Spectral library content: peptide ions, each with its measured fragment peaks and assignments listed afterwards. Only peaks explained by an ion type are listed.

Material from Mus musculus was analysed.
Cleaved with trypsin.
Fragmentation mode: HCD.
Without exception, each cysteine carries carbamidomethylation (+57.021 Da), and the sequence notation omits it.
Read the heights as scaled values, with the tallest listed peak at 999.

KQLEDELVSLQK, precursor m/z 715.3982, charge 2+
101.0713 : 211 = imm(Q);
101.1077 : 60 = a1;
102.0553 : 72 = imm(E);
129.1022 : 999 = y1-H2O;
130.0863 : 136 = y1-NH3;
147.1126 : 229 = y1;
239.1499 : 257 = b2-H2O;
240.1339 : 307 = b2-NH3;
257.1603 : 241 = b2;
258.1445 : 271 = y2-NH3;
275.1708 : 173 = y2;
329.1815 : 39 = internal-SLQ;
352.2334 : 50 = b3-H2O;
353.2177 : 48 = b3-NH3;
358.1597 : 152 = internal-LED;
370.2441 : 84 = b3;
388.2548 : 98 = y3;
457.2300 : 41 = internal-DELV;
475.2870 : 353 = y4;
487.2014 : 54 = internal-LEDE;
521.7744 : 38 = b9²⁺;
574.3555 : 124 = y5;
642.3466 : 55 = b11²⁺;
687.4391 : 60 = y6;
706.3928 : 60 = precursor-H2O²⁺;
706.8881 : 103 = precursor-NH3²⁺;
743.3525 : 62 = b6;
816.4821 : 70 = y7;
856.4409 : 138 = b7;
931.5085 : 112 = y8;
955.5073 : 91 = b8;
1024.5294 : 64 = b9-H2O;
1042.5389 : 94 = b9;
1060.5510 : 134 = y9;
1155.6249 : 48 = b10;
1173.6350 : 233 = y10;
1283.6855 : 50 = b11;
1284.6754 : 85 = y11-NH3;
1301.6912 : 69 = y11
Posterior probability: 99%

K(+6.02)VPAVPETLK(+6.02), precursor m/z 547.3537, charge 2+
102.0553 : 48 = imm(E);
135.1223 : 999 = y1-H2O;
136.1064 : 41 = y1-NH3;
153.1327 : 72 = y1;
216.1798 : 33 = b2-H2O;
234.1906 : 78 = b2;
367.2636 : 36 = y3;
430.7623 : 247 = y8²⁺;
484.3240 : 93 = b5-NH3;
575.3492 : 29 = y5-H2O;
593.3596 : 374 = y5;
692.4280 : 79 = y6;
763.4644 : 76 = y7;
860.5174 : 343 = y8
Posterior probability: 99%

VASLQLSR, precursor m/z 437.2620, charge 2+
101.0713 : 145 = imm(Q);
143.1177 : 709 = a2;
158.0924 : 116 = y1-NH3;
171.1126 : 451 = b2;
175.1187 : 701 = y1;
240.1340 : 114 = b3-H2O;
258.1445 : 124 = b3;
262.1504 : 134 = y2;
329.1815 : 98 = internal-SLQ;
358.2079 : 59 = y3-NH3;
375.2348 : 319 = y3;
485.2813 : 76 = y4-H2O;
486.2660 : 100 = y4-NH3;
503.2930 : 516 = y4;
616.3774 : 159 = y5;
703.4086 : 999 = y6;
756.4324 : 74 = y7-H2O;
774.4459 : 492 = y7
Posterior probability: 99%